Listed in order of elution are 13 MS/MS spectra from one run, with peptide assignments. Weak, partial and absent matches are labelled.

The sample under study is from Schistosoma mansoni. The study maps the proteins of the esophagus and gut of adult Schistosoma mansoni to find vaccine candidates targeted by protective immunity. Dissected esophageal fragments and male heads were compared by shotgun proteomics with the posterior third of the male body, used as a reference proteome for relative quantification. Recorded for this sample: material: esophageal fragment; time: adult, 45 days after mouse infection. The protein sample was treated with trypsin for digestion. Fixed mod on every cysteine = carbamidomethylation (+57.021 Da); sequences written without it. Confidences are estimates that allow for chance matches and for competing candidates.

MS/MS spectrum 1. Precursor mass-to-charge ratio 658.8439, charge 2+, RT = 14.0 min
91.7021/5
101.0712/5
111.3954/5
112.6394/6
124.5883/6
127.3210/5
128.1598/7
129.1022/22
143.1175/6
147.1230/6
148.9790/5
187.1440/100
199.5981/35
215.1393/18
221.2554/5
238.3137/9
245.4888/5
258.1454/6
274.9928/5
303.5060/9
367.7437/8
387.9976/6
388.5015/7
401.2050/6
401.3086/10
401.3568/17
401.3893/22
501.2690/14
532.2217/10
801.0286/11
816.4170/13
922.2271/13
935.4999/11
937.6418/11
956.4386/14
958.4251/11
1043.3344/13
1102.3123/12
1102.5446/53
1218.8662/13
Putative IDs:
- TISDDRKPQEK | good, 90%
Monoisotopic mass: 1315.6732 Da; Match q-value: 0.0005; Taxon: Schistosoma mansoni
Ions assigned:
101.0712: imm Q
129.1022: y1-H2O
187.1440: a2
215.1393: b2
258.1454: y2-H2O
501.2690: y4
532.2217: b5
816.4170: b7
1102.5446: y9

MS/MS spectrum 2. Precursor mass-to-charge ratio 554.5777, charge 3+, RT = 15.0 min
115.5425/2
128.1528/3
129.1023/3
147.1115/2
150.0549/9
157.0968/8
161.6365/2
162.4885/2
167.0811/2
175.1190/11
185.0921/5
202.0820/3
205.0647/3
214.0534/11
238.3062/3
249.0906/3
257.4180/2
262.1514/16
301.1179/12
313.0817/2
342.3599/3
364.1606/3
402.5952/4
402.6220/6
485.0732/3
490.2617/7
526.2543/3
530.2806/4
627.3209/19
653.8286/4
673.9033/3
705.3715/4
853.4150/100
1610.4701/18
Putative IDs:
- TM(+15.99)GSSNSQPEHVESR | good, 90%
Monoisotopic mass: 1660.7111 Da; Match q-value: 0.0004; Taxon: Schistosoma mansoni
Ions assigned:
175.1190: y1
185.0921: b2-CH4SO
202.0820: internal SN
205.0647: internal M(+15.99)G
249.0906: b2
262.1514: y2
364.1606: internal PEH
490.2617: y4
627.3209: y5
853.4150: y7

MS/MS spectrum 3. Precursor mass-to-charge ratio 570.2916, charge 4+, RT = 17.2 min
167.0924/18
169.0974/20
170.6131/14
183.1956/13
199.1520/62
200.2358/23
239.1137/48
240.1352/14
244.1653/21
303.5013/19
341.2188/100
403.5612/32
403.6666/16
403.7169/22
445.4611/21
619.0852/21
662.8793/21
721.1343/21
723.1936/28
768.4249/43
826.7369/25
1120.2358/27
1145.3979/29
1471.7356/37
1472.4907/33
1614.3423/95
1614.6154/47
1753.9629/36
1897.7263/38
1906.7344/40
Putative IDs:
- THGATSTTHGATSTAKPAASTPPK | tentative, 60%
- other | tentative, 40%
Ions assigned:
239.1137: b2
240.1352: internal PAA
244.1653: y2
341.2188: y3
768.4249: y8

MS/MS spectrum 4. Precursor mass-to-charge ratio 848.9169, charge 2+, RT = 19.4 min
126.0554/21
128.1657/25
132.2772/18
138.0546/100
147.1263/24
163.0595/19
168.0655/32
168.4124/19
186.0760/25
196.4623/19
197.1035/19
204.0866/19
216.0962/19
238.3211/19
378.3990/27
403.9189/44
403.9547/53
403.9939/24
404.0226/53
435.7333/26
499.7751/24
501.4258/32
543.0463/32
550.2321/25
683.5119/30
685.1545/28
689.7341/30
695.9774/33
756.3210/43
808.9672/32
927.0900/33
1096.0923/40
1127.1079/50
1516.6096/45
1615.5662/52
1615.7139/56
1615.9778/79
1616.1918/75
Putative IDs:
- TNTSSHQNTEISHLK | tentative, 60%
- other | tentative, 40%
Ions assigned:
216.0962: b2
756.3210: b7

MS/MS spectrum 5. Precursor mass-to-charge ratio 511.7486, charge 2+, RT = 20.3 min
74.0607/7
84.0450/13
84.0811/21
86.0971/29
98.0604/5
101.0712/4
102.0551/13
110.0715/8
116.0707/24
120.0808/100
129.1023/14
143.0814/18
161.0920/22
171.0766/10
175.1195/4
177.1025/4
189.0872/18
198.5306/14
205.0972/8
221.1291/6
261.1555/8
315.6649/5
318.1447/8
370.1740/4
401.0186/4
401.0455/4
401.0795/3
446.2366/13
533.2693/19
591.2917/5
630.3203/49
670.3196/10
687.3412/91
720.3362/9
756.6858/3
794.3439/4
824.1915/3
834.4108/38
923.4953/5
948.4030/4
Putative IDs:
- STFGPSGQNK | firm, 99%
Monoisotopic mass: 1021.4829 Da; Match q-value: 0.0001; Taxon: Schistosoma mansoni
Ions assigned:
74.0607: imm T
84.0450: imm Q-NH3
84.0811: imm K-NH3
101.0712: imm Q
120.0808: imm F
129.1023: y1-H2O
161.0920: a2
171.0766: b2-H2O
177.1025: internal FG-CO
189.0872: b2
205.0972: internal FG
261.1555: y2
315.6649: y6 2+
318.1447: b3-H2O
370.1740: internal PSGQ
446.2366: y4
533.2693: y5
630.3203: y6
670.3196: y7-NH3
687.3412: y7
834.4108: y8

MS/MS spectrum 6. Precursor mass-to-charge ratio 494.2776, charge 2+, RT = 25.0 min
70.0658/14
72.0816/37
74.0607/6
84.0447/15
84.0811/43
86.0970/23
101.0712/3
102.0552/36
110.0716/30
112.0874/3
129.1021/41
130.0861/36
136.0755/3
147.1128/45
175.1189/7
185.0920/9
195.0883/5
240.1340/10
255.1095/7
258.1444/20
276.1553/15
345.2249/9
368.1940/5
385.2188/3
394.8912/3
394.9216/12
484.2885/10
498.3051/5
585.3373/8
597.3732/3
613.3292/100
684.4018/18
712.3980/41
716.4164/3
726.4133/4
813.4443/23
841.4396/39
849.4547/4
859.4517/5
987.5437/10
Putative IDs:
- DRLVEVEK | firm, 99%
Monoisotopic mass: 986.5397 Da; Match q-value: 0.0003
Ions assigned:
72.0816: imm V
84.0447: imm E-H2O
84.0811: imm K-NH3
86.0970: imm L/I
102.0552: imm E
112.0874: imm R-NH3
129.1021: y1-H2O
130.0861: y1-NH3
147.1128: y1
255.1095: b2-NH3
258.1444: y2-H2O
276.1553: y2
368.1940: b3-NH3
385.2188: b3
484.2885: b4
498.3051: internal RLVE
585.3373: a5
613.3292: b5
684.4018: a6
712.3980: b6
716.4164: y6
813.4443: a7
841.4396: b7
987.5437: parent

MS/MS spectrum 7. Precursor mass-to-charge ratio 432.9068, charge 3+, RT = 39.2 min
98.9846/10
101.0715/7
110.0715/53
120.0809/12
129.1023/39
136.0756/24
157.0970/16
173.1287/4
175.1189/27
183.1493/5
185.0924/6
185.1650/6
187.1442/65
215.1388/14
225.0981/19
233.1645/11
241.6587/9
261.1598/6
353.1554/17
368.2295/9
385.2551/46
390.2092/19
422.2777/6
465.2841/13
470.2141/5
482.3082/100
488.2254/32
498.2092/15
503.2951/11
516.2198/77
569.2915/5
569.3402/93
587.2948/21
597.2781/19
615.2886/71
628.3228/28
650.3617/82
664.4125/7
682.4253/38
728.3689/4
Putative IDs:
- HSAGYVLSPPLR | firm, 99%
Monoisotopic mass: 1295.6986 Da; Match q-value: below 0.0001; Taxon: Schistosoma mansoni
Ions assigned:
110.0715: imm H
136.0756: imm Y
157.0970: internal SP-CO
175.1189: y1
185.0924: internal SP
225.0981: b2
241.6587: y4 2+
353.1554: b4
368.2295: y3-NH3
385.2551: y3
465.2841: y4-NH3
482.3082: y4
488.2254: a5
498.2092: b5-H2O
516.2198: b5
569.3402: y5
587.2948: a6
597.2781: b6-H2O
615.2886: b6
664.4125: y6-H2O
682.4253: y6
728.3689: b7

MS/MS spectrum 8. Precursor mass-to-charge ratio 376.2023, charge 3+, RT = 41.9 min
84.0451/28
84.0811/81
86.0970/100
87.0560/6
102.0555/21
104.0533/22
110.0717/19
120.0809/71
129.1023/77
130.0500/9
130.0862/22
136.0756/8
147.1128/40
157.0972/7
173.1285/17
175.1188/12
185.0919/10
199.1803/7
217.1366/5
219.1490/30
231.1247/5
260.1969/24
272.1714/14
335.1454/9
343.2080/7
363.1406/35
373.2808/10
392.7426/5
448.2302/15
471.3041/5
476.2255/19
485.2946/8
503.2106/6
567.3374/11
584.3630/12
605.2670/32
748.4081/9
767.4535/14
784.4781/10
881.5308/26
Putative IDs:
- ENHIEMLLK | good, 90%
Monoisotopic mass: 1125.5852 Da; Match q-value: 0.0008
Ions assigned:
84.0451: imm E-H2O
84.0811: imm K-NH3
86.0970: imm L/I
87.0560: imm N
102.0555: a1
104.0533: imm M
110.0717: imm H
129.1023: y1-H2O
130.0862: y1-NH3
147.1128: y1
260.1969: y2
363.1406: b3-H2O
373.2808: y3
476.2255: b4-H2O
605.2670: b5-H2O

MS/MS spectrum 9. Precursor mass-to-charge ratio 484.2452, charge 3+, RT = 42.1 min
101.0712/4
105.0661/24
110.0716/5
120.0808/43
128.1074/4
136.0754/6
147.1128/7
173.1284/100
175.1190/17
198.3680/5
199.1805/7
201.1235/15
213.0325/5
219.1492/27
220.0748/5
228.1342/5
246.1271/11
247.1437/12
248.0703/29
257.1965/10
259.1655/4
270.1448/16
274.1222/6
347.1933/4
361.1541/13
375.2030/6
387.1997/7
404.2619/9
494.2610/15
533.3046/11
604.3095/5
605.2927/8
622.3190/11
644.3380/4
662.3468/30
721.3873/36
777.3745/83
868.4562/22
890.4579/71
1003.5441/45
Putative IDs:
- SLSCLIDEETKR | firm, 99%
Monoisotopic mass: 1449.7133 Da; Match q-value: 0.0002; Taxon: Schistosoma mansoni
Ions assigned:
173.1284: a2
175.1190: y1
201.1235: b2
220.0748: internal SC-CO
246.1271: internal CL-CO
248.0703: internal SC
270.1448: b3-H2O
274.1222: internal CL
361.1541: internal LSC
404.2619: y3
533.3046: y4
644.3380: y5-H2O
662.3468: y5
777.3745: y6
890.4579: y7
1003.5441: y8

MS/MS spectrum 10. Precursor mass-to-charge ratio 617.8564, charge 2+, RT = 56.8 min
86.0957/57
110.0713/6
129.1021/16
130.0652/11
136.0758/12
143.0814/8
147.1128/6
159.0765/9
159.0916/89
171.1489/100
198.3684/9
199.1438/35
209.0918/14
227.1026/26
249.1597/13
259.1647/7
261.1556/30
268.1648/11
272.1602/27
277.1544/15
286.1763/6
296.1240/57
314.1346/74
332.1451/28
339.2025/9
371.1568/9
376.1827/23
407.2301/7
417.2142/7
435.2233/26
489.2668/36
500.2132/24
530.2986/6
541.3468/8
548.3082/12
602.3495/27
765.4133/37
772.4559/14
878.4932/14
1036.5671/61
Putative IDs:
- VVSALYILDNK | firm, 99%
Monoisotopic mass: 1233.6969 Da; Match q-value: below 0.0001; Taxon: Schistosoma mansoni
Ions assigned:
86.0957: imm L/I
129.1021: y1-H2O
136.0758: imm Y
147.1128: y1
159.0765: internal SA
171.1489: a2
199.1438: b2
249.1597: internal LY-CO
261.1556: y2
268.1648: b3-H2O
272.1602: internal SAL
277.1544: internal LY
286.1763: b3
339.2025: b4-H2O
376.1827: y3
435.2233: internal SALY
489.2668: y4
602.3495: y5
765.4133: y6
878.4932: y7
1036.5671: y9

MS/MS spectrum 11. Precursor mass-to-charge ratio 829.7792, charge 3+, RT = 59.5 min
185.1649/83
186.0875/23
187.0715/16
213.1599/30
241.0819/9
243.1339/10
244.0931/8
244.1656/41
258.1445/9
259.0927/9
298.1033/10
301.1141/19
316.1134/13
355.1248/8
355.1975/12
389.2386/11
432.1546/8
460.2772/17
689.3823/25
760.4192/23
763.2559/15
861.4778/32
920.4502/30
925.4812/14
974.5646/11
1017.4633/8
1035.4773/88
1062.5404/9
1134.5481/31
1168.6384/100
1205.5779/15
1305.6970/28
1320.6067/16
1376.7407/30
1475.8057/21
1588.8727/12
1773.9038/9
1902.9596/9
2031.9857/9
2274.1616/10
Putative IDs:
- VIEEGEELIVAHPMLQVQVEPK | good, 90%
Monoisotopic mass: 2486.3091 Da; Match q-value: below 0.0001; Taxon: Schistosoma mansoni
Ions assigned:
185.1649: a2
187.0715: internal EG
213.1599: b2
241.0819: internal EE-H2O
243.1339: internal IE
244.1656: y2
259.0927: internal EE
298.1033: internal EEG-H2O
316.1134: internal EEG
355.1975: y3-H2O
1168.6384: y10
1305.6970: y11
1376.7407: y12
1475.8057: y13

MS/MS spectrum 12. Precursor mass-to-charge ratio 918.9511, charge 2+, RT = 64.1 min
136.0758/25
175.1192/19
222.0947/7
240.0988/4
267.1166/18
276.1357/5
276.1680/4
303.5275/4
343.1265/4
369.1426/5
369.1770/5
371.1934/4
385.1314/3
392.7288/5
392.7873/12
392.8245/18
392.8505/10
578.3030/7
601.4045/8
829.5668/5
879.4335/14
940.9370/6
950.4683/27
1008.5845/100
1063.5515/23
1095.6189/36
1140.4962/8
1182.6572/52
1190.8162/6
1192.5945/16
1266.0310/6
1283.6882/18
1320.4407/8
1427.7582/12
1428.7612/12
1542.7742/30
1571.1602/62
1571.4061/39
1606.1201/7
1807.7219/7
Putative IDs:
- MYDGSTSSPYFTIIVR | good, 90%
Monoisotopic mass: 1835.8764 Da; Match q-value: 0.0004
Ions assigned:
136.0758: imm Y
175.1192: y1
267.1166: a2
601.4045: y5
1008.5845: y8
1095.6189: y9
1182.6572: y10
1283.6882: y11
1427.7582: y13
1428.7612: y13 isotope
1542.7742: y14

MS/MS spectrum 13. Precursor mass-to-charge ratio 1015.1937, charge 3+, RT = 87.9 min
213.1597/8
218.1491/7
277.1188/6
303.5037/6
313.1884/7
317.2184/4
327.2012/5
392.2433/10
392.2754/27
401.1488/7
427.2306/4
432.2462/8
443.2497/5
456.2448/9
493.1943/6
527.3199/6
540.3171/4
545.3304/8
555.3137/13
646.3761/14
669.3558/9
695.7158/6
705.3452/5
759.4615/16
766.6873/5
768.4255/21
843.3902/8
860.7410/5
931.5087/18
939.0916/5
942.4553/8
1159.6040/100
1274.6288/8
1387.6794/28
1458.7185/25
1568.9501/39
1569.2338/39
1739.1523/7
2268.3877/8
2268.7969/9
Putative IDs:
- VIENVNVIISEFEVANNPMGDLTLDVAK | firm, 99%
Monoisotopic mass: 3042.5584 Da; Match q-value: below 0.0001; Taxon: Schistosoma mansoni
Ions assigned:
213.1597: b2
218.1491: y2
277.1188: internal EF
313.1884: internal VNV
317.2184: y3
327.2012: internal NVI
401.1488: internal PMGD
427.2306: internal NVNV
432.2462: y4
443.2497: internal IISE
456.2448: b4
493.1943: internal SEFE
527.3199: y5-H2O
545.3304: y5
555.3137: b5
646.3761: y6
669.3558: b6
759.4615: y7
768.4255: b7
931.5087: y9
1159.6040: y11
1387.6794: y13
1458.7185: y14